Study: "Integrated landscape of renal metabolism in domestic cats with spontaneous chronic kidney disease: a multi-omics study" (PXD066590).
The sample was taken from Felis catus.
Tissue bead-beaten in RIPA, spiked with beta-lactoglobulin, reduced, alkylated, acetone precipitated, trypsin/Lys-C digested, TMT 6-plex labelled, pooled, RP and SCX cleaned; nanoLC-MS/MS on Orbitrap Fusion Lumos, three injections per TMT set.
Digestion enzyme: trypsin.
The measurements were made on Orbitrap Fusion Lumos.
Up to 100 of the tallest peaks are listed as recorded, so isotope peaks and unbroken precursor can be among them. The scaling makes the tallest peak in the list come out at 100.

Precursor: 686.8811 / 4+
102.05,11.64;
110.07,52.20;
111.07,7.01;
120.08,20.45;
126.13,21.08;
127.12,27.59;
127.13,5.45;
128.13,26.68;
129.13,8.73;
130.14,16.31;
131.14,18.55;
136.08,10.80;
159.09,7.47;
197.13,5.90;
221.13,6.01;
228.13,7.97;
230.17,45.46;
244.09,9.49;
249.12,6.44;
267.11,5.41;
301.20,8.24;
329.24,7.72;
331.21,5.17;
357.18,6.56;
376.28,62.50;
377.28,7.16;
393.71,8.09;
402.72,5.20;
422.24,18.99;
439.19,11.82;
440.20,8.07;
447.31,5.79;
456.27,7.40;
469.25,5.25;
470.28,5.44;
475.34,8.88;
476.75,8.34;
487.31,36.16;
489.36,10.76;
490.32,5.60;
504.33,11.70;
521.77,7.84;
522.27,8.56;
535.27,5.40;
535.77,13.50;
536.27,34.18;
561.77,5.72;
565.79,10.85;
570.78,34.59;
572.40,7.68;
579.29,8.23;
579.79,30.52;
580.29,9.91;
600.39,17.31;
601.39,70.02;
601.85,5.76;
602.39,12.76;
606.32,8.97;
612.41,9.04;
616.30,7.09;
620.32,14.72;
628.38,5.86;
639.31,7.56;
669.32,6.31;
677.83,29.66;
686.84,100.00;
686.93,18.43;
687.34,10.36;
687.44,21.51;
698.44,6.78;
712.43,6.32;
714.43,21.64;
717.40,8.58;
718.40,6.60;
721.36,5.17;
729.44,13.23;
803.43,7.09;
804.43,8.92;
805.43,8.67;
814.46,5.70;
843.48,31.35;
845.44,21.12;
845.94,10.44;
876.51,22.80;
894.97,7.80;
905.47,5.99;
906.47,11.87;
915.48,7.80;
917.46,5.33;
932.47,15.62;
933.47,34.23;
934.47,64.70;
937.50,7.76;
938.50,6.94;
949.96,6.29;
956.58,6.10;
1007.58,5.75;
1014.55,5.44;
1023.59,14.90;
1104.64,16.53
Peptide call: K[TMT6plex]ELNELVSAIEEHFFQPQK[TMT6plex]
Assignment confidence: 0.98
PTMs: a TMT 6/10/11-plex tag on K1 and a TMT 6/10/11-plex tag on K19; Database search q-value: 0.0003; Protein's organism: Felis catus; Precursor neutral mass: 2743.495 Da; Order not fixed by the main ion series: K1-E2, S8-H13, F15-Q16
Annotation: E immonium 102.05, H immonium 110.07, H immonium isotope 111.07, F immonium 120.08, tag reporter 126.13, tag reporter 127.12, tag reporter 127.13, tag reporter 128.13, tag reporter 129.13, tag reporter 130.14, tag reporter 131.14, cleaved tag 230.17, y_3^2+ 301.20, ELN internal 357.18, y_1 376.28, y_1 isotope 377.28, b_5^2+ 422.24, b_2 487.31, y_2 504.33, a_3 572.40, b_3 600.39, y_3 601.39, y_3 isotope 602.39, b_4 714.43, b_5 843.48, y_12^2+ 845.44, y_12^2+ isotope 845.94, y_5 876.51, y_13^2+ 894.97, y_6 1023.59